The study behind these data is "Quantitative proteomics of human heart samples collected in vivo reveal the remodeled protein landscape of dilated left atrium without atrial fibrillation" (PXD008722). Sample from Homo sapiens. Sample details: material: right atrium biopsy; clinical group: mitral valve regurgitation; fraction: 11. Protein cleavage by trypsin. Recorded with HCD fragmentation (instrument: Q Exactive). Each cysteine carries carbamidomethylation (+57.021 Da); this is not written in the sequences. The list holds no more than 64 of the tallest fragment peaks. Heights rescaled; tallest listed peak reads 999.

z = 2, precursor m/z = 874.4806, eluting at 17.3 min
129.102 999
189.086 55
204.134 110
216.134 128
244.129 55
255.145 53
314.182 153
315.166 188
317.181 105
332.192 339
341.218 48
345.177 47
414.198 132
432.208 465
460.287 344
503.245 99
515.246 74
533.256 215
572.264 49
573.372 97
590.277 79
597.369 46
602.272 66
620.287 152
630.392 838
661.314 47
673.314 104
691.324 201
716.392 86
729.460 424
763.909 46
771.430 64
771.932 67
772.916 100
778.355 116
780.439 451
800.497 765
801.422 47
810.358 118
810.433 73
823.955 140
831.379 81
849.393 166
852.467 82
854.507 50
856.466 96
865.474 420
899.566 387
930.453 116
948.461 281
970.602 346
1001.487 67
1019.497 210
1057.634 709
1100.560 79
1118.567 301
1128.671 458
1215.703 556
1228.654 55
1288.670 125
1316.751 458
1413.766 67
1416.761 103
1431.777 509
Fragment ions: y_2 +GK (204.134) | y_3 +Q (332.192) | y_4 +K (460.287) | y_5 +L (573.372) | y_6 +G (630.392) | y_7 +V (729.460) | y_8 +A (800.497) | y_9 +V (899.566) | y_10 +A (970.602) | y_11 +S (1057.634) | y_12 +A (1128.671) | y_13 +S (1215.703) | y_14 +T (1316.751) | y_15 +D (1431.777) | y_15++ (716.392) | y_16++ +K (780.439) | y_17++ +S (823.955) | b_2 +TS (189.086) | b_3 +K (317.181) | b_4 +D (432.208) | b_5 +T (533.256) | b_6 +S (620.287) | b_7 +A (691.324) | b_8 +S (778.355) | b_9 +A (849.393) | b_10 +V (948.461) | b_11 +A (1019.497) | b_12 +V (1118.567) | b_14 +GL (1288.670) | b_15 +K (1416.761) | b_16++ +Q (772.916) | b_17++ +G (801.422) | y_1-H2O (129.102) | y_3-H2O (314.182) | y_3-NH3 (315.166) | y_15-H2O (1413.766) | y_16-H2O++ (771.430) | y_16-NH3++ (771.932) | b_4-H2O (414.198) | b_5-H2O (515.246) | b_6-H2O (602.272) | b_7-H2O (673.314) | b_9-H2O (831.379) | b_10-H2O (930.453) | b_11-H2O (1001.487) | b_12-H2O (1100.560) | b_16-H2O++ (763.909) | prec-H2O++ (865.474) | int. SK (216.134) | int. KD (244.129) | int. AVAV (341.218) | int. KDT (345.177)
First choice: TSKDTSASAVAVGLKQGK (99%)
PTMs: none | Molecular formula: C73H130N22O27 | Explained intensity: 94% | Cleavages seen: 17 of 17 | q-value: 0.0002 | From protein: Trifunctional enzyme subunit alpha, mitochondrial (HADHA, P40939) | Taxon: Homo sapiens | Stretches of unproven order: none